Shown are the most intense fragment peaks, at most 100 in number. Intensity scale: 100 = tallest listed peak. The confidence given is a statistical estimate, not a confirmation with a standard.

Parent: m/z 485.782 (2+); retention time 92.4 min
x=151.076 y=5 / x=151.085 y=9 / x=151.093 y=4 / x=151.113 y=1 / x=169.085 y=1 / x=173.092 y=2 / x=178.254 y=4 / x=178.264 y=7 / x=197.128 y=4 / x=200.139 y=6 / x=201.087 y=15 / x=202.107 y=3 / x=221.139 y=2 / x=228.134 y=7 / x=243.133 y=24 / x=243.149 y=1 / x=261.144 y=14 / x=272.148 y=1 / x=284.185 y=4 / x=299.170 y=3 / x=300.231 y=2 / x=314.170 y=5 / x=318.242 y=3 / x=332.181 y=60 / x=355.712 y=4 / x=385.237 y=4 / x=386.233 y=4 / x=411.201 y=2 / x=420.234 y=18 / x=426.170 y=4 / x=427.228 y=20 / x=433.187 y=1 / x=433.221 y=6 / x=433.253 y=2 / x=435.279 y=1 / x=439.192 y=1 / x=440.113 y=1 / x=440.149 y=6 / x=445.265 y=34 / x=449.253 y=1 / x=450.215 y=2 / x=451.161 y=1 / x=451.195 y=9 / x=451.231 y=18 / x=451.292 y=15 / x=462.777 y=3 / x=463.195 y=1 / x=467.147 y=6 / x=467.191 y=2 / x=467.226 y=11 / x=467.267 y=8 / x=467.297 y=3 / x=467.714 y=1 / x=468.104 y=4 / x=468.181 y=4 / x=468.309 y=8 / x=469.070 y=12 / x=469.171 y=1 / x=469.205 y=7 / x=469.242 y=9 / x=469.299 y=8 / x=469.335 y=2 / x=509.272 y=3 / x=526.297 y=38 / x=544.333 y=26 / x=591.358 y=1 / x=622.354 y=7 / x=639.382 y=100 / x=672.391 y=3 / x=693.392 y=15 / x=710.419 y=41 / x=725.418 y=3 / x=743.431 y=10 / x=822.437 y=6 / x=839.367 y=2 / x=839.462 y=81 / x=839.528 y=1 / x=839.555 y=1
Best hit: NIAQVLAEL (confidence 0.99)
Modifications: none
Monoisotopic mass: 969.5495 Da
Backbone bonds with an ion: 7 of 8
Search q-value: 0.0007
Stretches of unproven order: N1-I2
Interpreted peaks: 173.092 int(AE-CO), 200.139 a2, 201.087 int(AE), 228.134 b2, 243.133 y2-H2O, 261.144 y2, 299.170 b3, 314.170 y3-H2O, 332.181 y3, 427.228 b4, 445.265 y4, 509.272 b5-NH3, 526.297 b5, 544.333 y5, 622.354 b6-NH3, 639.382 b6, 672.391 y6, 693.392 b7-NH3, 710.419 b7, 725.418 y7-H2O, 743.431 y7, 822.437 b8-NH3, 839.462 b8

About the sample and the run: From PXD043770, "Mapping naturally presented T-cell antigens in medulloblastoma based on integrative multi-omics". The sample was sourced from Homo sapiens. The workflow contained no protease digestion step. The instrument was Orbitrap Fusion Lumos, and the fragmentation method was CID.